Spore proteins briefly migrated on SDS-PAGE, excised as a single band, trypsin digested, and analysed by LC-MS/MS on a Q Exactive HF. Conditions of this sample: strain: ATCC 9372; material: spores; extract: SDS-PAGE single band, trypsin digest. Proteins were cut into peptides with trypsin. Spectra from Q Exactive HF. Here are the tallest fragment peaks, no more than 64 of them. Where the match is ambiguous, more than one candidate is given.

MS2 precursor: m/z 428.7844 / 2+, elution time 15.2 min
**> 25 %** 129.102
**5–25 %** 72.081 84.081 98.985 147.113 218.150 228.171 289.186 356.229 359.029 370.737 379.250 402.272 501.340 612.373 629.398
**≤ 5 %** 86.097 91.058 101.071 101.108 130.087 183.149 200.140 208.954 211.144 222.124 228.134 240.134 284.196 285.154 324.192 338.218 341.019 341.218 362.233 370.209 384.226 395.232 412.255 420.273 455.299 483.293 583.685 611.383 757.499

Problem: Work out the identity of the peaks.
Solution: 147.113 -> y1, 218.150 -> y2, 289.186 -> y3, 402.272 -> y4, 501.340 -> y5, 629.398 -> y6, 757.499 -> y7, 379.250 -> y7++, 228.171 -> b2, 356.229 -> b3, 455.299 -> b4, 129.102 -> y1-H2O, 130.087 -> y1-NH3, 200.140 -> y2-H2O, 612.373 -> y6-NH3, 370.737 -> y7-NH3++, 211.144 -> b2-NH3, 338.218 -> b3-H2O, 420.273 -> parent-NH3++, 228.134 -> int(QV), 284.196 -> int(VIA), 341.218 -> int(QVI), 412.255 -> int(QVIA), 72.081 -> Imm-V, 84.081 -> Imm-K-NH3, 86.097 -> Imm-L/I, 101.071 -> Imm-Q, 101.108 -> Imm-K

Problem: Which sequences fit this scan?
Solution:
1. VKQVIAAK, confident, 99%

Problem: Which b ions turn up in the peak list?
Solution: b2, b3 and b4.

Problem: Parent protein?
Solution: Elongation factor Ts (tsf, A0ABM5LWE4), residues 253 to 260.

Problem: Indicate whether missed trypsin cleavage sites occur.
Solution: 1 left uncut: after K2.